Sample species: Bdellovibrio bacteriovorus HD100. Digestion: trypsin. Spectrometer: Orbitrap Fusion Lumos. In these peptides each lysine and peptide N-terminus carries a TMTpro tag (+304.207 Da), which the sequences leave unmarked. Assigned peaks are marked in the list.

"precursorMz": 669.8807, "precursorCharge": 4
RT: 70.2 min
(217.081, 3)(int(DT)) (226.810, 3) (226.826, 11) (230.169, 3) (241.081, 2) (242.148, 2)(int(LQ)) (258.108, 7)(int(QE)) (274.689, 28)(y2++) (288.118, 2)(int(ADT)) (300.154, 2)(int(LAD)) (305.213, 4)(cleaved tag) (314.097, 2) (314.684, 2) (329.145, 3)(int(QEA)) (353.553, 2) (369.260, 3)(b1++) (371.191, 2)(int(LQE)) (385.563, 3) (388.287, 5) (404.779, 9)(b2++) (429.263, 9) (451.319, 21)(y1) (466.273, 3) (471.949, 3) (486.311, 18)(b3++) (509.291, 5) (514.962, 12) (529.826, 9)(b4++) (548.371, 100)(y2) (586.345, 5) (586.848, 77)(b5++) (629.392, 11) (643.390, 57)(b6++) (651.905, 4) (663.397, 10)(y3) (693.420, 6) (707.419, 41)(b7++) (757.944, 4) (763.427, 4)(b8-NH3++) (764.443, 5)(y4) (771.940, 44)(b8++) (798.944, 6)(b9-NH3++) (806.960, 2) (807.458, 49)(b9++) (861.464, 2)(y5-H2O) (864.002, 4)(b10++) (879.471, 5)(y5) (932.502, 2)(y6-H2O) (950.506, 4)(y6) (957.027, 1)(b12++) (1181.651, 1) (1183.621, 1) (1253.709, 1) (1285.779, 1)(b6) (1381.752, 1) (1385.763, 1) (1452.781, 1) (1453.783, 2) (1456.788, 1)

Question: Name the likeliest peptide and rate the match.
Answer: KAYSNLQEALADTDPK (near certain)